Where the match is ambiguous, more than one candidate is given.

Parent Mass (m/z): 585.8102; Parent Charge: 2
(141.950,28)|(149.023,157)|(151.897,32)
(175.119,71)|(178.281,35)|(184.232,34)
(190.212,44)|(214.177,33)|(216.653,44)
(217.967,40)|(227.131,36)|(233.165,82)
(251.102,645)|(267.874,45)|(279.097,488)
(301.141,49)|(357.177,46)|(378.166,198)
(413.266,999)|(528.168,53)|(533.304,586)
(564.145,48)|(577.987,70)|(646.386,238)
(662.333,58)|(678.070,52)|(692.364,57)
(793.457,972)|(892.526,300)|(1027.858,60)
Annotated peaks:
y(1) 175.119
a(2) 251.102
b(2) 279.097
b(3) 378.166
y(5) 533.304
y(6) 646.386
y(7) 793.457
y(8) 892.526
Potential peptides:
  DYVFLSSALR	near certain, 99%
Formula: C54H83N13O16 | Precursor error: -1.9 ppm | Bond coverage: 5 of 9 | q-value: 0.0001 | Precursor neutral mass: 1169.606 Da | Order taken from the database: D1-Y2, S6-L9

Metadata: The sample under study is from Mus musculus. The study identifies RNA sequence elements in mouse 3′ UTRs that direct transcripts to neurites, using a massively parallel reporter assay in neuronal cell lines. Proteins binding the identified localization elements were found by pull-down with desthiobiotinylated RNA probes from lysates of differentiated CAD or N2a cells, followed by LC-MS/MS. Recorded for this sample: material: RNA pull-down eluate from differentiated neuronal cell lysate; extract: desthiobiotinylated RNA affinity purification. Enzyme used for proteolysis: trypsin. Instrument | Q Exactive HF. These are deconvoluted peaks, so an ion of higher charge, the precursor included, can appear at its 1+ m/z.